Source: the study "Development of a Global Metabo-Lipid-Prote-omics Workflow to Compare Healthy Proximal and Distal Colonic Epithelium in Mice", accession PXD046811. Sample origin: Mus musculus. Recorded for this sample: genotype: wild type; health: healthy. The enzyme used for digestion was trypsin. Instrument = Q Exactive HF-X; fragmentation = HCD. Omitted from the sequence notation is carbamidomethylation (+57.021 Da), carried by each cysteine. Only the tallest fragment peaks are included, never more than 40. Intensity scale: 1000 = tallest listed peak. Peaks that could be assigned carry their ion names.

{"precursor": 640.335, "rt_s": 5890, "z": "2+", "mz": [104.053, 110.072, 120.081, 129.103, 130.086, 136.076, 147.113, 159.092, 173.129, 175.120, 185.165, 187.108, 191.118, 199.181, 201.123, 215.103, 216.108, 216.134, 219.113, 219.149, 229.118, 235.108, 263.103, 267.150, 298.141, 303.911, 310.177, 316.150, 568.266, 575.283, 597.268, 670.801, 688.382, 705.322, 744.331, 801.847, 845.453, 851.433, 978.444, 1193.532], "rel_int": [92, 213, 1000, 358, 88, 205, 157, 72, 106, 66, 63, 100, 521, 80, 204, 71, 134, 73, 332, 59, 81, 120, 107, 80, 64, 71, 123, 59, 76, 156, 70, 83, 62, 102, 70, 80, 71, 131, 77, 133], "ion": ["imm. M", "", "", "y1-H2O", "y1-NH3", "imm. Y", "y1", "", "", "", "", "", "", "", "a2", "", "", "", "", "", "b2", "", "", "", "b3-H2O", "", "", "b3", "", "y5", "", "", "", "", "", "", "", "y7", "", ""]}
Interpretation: DLSLYLPAMEK [99%]
Monoisotopic mass: 1278.6530 Da; Share of listed intensity explained: 27%; Bonds covered: 5 of 10; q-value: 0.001; From protein: Pleckstrin homology domain-containing family A member 8 (Plekha8, Q80W71); Protein positions: 489-499; Protein's organism: Mus musculus; Precursor neutral mass: 1278.655 Da; Stretches of unproven order: D1-L2, Y5-L6, P7-E10